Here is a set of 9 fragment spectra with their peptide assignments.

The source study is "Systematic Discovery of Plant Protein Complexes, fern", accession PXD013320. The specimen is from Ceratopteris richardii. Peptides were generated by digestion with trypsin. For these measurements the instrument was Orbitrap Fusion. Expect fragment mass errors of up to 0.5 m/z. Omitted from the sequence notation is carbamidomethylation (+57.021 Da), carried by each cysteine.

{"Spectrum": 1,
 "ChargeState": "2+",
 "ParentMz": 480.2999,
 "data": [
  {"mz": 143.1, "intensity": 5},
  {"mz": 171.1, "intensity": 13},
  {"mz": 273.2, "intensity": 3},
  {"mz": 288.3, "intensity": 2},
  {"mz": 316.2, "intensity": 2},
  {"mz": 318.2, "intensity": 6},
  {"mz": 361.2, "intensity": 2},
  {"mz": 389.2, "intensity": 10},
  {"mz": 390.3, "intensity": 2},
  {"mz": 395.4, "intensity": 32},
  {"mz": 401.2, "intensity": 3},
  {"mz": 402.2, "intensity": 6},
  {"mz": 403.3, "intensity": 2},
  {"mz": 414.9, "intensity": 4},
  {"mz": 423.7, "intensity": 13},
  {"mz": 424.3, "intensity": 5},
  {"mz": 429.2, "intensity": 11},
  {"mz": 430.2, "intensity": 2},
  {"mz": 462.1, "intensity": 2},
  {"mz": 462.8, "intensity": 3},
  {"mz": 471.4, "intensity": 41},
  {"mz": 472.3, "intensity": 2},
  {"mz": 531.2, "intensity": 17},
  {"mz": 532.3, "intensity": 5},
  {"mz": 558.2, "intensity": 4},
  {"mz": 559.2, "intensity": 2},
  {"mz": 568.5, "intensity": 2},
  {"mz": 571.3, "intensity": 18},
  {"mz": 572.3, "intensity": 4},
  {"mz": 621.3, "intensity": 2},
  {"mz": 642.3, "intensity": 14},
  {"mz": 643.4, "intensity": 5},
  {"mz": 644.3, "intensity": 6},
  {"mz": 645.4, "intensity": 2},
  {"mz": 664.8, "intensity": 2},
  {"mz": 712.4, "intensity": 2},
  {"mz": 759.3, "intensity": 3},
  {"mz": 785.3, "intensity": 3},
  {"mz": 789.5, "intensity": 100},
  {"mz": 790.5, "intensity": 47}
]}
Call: AVFAPLITK (99%)
Formula: C47H78N10O11 | Protein match: Peptidase M16C associated domain-containing protein (KP509_22G008200, A0A8T2S2I4)
Identified fragments: a2 (143.1), b2 (171.1), b3 (318.2), b4 (389.2), b4 M+1 (390.3), y7 2+ (395.4), prec-H2O 2+ (471.4), y5 (571.3), y5 M+1 (572.3), y6 (642.3), y6 M+1 (643.4), b7 (712.4), y7 (789.5), y7 M+1 (790.5)

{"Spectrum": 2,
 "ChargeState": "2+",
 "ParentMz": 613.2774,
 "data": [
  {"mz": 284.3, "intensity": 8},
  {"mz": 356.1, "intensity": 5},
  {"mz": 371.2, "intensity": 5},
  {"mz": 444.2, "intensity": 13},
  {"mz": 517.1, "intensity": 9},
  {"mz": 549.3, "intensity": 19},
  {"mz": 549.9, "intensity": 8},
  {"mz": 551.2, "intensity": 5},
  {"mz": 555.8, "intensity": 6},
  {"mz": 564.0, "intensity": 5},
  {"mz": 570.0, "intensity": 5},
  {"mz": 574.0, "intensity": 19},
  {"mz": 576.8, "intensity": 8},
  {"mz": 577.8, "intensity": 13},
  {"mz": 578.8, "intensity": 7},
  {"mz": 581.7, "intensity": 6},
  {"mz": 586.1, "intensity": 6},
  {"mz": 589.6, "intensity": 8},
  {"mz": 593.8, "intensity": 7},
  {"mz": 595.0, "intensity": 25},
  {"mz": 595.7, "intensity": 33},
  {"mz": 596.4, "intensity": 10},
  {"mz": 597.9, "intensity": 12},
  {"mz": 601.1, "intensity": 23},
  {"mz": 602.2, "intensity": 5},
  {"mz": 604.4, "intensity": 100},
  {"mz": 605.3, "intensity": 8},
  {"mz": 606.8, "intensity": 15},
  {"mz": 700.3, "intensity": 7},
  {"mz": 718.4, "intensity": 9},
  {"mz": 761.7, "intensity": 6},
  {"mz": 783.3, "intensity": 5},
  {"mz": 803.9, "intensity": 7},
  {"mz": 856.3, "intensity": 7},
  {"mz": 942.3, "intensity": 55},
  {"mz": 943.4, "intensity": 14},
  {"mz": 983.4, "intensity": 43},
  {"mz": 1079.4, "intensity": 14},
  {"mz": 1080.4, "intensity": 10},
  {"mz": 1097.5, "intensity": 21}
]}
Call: KFDEGYSDHK (85%)
Formula: C54H76N14O19
Identified fragments: y2 (284.3), y9 2+ or a5 (549.3), prec-H2O 2+ (604.4), b8 (942.3), b8 M+1 (943.4), b9 (1079.4), b9 M+1 (1080.4), y9 (1097.5)

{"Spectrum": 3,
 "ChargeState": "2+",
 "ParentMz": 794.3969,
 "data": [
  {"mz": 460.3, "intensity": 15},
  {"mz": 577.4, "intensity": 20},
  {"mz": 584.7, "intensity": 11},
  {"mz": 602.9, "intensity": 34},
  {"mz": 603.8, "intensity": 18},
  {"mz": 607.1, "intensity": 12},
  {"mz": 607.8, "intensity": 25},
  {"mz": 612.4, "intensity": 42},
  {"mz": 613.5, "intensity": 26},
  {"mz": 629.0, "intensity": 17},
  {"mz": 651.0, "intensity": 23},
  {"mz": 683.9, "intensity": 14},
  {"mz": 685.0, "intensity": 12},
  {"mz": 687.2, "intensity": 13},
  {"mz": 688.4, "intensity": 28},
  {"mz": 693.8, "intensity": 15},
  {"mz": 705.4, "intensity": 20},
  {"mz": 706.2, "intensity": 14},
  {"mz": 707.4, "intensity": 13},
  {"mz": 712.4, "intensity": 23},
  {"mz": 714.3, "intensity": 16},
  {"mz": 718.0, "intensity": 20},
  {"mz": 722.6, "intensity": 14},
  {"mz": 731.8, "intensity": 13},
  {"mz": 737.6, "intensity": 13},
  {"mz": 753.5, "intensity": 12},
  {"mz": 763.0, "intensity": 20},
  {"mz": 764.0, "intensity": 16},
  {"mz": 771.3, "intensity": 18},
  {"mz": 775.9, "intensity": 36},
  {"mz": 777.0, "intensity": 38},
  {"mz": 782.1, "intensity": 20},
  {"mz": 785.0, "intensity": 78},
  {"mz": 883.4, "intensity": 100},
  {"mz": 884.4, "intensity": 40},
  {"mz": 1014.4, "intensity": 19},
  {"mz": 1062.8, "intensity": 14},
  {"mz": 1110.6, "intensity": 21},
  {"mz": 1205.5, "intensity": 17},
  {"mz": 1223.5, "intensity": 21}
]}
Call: NYTVVQPPFFM(ox)TK (90%)
Formula: C75H110N16O20S | Protein match: serine--tRNA ligase (KP509_02G103200, A0A8T2VCU7)
Identified fragments: b4-H2O (460.3), b5 (577.4), b6-NH3 (688.4), b6 (705.4), y12 2+ (737.6), prec-H2O 2+ (785.0), y7 (883.4), y7 M+1 (884.4), y9 (1110.6)

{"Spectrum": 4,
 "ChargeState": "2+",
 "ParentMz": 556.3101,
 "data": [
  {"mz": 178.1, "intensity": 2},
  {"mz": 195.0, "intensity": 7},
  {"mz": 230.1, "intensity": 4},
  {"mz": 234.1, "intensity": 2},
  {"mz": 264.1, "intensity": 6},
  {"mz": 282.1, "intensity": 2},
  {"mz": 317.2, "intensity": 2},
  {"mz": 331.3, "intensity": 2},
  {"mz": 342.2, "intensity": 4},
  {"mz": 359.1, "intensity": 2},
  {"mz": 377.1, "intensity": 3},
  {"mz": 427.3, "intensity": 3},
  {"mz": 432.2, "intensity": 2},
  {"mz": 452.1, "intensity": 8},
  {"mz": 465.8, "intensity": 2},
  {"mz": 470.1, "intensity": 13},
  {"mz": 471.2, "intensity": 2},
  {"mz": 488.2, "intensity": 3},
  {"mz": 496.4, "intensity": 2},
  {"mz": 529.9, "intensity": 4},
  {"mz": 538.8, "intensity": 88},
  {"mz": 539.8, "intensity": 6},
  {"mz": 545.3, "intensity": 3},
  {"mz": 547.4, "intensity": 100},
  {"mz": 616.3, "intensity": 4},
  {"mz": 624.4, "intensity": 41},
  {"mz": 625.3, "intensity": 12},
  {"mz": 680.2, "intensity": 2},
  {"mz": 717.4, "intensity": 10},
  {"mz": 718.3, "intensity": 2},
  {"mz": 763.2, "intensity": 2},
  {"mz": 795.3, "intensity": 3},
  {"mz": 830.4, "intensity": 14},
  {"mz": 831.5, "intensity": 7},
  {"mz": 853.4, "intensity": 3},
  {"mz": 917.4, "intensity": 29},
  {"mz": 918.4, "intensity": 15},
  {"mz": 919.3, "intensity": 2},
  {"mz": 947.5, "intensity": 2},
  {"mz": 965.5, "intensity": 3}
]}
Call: GHSLTALDVAK (99%)
Formula: C48H82N14O16 | Protein match: Uncharacterized protein (KP509_17G054700, A0A8T2SXY6)
Identified fragments: b2 (195.0), b3-H2O (264.1), b3 (282.1), y3 (317.2), b4-H2O (377.1), y4 (432.2), y5 (545.3), prec-H2O 2+ (547.4), y6 (616.3), b7 (680.2), y7 (717.4), y7 M+1 (718.3), b8 (795.3), y8 (830.4), y8 M+1 (831.5), y9 (917.4), y9 M+1 (918.4), b10-H2O (947.5), b10 (965.5)

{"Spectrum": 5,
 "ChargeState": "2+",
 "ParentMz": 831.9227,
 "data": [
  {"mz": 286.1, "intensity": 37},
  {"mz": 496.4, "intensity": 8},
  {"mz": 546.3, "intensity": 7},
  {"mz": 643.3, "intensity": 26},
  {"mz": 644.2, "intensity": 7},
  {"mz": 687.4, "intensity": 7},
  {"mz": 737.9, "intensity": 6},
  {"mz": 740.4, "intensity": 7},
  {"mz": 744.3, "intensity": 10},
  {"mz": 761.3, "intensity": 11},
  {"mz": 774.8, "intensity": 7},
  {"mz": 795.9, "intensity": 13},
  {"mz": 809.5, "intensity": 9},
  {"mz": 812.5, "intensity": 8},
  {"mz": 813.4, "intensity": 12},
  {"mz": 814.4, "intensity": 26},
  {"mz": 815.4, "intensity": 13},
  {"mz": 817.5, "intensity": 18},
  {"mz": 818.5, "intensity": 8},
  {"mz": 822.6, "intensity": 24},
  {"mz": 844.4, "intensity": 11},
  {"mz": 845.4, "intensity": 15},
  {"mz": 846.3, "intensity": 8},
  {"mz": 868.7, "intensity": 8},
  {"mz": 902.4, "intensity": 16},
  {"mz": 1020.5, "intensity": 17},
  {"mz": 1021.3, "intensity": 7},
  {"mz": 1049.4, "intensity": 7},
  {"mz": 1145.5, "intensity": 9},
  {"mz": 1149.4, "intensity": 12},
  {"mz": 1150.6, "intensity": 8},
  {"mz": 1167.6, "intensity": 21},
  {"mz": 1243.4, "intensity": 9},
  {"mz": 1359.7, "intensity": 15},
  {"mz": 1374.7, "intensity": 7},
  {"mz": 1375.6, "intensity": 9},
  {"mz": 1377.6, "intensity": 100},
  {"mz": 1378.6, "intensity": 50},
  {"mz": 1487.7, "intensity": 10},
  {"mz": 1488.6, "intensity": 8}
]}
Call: EEVQQFASTFPIPGI (90%)
Formula: C77H115N17O24 | Protein match: Serine hydroxymethyltransferase (KP509_03G092000, A0A8T2VDI4)
Identified fragments: y3 (286.1), y5 (496.4), y6 (643.3), y6 M+1 (644.2), b6-NH3 or y7 (744.3), b6 (761.3), y8-H2O (813.4), b7-H2O (814.4), b7-H2O M+1 (815.4), y9 (902.4), b9 (1020.5), b9 M+1 (1021.3), y10 (1049.4), b10-H2O (1149.4), b10 (1167.6), b12-H2O (1359.7), b12 (1377.6), b12 M+1 (1378.6)

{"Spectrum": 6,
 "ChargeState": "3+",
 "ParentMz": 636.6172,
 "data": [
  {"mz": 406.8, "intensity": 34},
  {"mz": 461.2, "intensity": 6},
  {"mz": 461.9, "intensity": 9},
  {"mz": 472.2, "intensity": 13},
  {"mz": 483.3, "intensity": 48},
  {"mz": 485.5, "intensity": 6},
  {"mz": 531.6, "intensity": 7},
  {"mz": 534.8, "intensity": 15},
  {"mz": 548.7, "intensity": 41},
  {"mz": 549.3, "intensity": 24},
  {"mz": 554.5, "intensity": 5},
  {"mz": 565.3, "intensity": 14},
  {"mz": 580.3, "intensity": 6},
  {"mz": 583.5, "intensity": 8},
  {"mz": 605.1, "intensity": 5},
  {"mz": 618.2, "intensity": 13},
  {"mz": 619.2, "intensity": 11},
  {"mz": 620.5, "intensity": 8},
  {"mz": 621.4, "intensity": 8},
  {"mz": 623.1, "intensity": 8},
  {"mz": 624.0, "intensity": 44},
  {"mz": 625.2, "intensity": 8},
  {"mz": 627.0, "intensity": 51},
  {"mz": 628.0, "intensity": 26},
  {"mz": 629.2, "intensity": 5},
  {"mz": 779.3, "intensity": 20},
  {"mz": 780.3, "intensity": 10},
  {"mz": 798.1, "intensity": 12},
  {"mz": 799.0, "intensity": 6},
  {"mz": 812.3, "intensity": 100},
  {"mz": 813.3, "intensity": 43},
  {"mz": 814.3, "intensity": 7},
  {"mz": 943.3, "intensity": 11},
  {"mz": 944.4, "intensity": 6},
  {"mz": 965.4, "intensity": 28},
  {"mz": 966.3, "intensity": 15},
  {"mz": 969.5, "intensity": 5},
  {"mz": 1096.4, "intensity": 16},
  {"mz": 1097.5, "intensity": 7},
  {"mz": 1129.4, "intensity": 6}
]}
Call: HEIEAAQWMPFDDYR (90%)
Formula: C86H118N22O26S | Protein match: Nudix hydrolase domain-containing protein (KP509_09G087200, A0A8T2U4F5)
Identified fragments: y6 2+ (406.8), y7 2+ (472.2), b8 2+ (483.3), b9 2+ (548.7), y8 2+ (565.3), b5 (580.3), b7 (779.3), b7 M+1 (780.3), y6 (812.3), y6 M+1 (813.3), y7 (943.3), y7 M+1 (944.4), b8 (965.4), b8 M+1 (966.3), b9 (1096.4), b9 M+1 (1097.5), y8 (1129.4)

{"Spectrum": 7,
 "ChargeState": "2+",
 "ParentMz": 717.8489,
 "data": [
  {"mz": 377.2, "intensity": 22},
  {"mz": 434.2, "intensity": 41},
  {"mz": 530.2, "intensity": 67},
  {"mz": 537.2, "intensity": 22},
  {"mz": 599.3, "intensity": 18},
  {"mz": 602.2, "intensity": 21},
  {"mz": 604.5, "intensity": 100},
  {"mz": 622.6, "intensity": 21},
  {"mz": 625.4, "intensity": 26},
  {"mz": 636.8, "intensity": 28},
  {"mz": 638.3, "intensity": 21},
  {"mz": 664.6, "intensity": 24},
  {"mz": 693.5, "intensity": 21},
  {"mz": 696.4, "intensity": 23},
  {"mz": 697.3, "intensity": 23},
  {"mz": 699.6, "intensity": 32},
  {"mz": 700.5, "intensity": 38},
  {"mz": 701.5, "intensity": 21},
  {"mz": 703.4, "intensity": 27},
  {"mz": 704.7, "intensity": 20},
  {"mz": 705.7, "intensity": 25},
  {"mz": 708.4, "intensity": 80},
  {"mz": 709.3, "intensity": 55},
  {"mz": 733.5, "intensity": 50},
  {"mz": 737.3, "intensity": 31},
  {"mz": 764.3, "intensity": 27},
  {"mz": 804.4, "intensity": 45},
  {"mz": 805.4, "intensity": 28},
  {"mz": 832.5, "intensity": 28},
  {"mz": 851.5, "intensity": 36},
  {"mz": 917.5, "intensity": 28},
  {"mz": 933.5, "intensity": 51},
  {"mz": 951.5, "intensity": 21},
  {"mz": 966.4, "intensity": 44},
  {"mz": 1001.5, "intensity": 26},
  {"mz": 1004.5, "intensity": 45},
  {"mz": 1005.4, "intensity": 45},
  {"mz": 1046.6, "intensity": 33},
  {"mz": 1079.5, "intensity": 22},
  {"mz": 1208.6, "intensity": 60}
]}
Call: TDDVSIEQLGMAR (90%)
Formula: C58H99N17O23S | Protein match: RuBisCO large subunit-binding protein subunit alpha (KP509_10G077900, A0A8T2U0W5)
Identified fragments: y3 (377.2), y4 (434.2), prec-H2O 2+ (708.4), y7 (804.4), y7 M+1 (805.4), y8 (917.5), b9 (1001.5), y9 (1004.5)

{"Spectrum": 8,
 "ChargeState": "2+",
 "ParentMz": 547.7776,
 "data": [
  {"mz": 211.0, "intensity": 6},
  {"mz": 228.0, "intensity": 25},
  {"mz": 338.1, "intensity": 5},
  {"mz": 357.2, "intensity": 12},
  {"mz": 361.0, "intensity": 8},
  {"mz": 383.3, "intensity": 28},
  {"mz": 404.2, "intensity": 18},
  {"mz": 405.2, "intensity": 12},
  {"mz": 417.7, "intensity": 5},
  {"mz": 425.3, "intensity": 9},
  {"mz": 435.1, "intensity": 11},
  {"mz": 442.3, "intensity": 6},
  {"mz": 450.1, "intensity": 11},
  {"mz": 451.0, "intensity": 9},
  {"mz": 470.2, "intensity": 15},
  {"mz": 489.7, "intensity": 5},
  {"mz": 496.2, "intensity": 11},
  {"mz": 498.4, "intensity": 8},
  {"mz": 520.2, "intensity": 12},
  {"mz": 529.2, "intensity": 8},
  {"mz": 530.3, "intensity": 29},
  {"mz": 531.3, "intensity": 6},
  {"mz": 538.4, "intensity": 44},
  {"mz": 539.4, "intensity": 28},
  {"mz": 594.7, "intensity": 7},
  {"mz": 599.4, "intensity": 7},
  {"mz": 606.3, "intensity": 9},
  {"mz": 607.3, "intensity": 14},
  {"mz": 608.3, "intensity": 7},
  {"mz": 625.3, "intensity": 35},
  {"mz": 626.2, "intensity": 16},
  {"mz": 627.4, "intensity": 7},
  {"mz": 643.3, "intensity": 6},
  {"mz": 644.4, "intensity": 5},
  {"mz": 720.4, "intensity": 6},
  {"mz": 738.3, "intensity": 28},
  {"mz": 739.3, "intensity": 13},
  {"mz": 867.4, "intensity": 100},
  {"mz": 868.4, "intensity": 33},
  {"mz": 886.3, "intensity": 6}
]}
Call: VQEIEASYR (99%)
Formula: C47H75N13O17 | Protein match: phosphoenolpyruvate carboxylase (KP509_13G014900, A0A8T2TFL7)
Identified fragments: b2-NH3 (211.0), b2 (228.0), y2 (338.1), b3 (357.2), y3 or y7-H2O 2+ (425.3), a4 (442.3), b4 (470.2), y4 (496.2), y8 2+ (498.4), prec-H2O 2+ (538.4), b5 (599.4), y5-H2O (607.3), y5 (625.3), y5 M+1 (626.2), y6-H2O (720.4), y6 (738.3), y7 (867.4), y7 M+1 (868.4)

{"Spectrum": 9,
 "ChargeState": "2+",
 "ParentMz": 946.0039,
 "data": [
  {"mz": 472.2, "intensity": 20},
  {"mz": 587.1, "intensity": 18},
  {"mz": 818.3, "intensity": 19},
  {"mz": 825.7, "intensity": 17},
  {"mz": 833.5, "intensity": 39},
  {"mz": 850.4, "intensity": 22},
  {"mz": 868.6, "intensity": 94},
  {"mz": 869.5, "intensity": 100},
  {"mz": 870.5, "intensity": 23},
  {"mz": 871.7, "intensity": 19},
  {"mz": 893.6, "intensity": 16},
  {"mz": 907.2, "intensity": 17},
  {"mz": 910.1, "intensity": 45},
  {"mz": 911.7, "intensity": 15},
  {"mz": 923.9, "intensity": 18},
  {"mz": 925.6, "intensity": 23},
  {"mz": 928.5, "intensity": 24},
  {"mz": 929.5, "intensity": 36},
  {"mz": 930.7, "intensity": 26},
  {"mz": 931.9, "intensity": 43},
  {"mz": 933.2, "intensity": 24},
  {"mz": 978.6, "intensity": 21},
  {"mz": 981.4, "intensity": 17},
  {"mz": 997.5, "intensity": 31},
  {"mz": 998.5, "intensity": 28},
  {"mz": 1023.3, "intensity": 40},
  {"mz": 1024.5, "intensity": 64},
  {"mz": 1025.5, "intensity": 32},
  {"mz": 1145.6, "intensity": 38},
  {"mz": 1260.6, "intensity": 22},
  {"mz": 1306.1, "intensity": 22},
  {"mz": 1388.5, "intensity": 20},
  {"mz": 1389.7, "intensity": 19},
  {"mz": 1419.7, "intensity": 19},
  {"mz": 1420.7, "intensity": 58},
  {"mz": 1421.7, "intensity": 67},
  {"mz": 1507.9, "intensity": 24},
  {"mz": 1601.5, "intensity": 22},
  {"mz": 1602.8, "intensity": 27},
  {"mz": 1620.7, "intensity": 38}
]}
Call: IIYLEDFEPWISIPR (90%)
Formula: C92H135N19O24 | Protein match: Uncharacterized protein (KP509_36G002700, A0A8T2Q9U9)
Identified fragments: y4 (472.2), y7-H2O (850.4), y7 (868.6), y8 (997.5), b8 (1023.3), y11 (1388.5), y11 M+1 (1389.7), b11 (1419.7)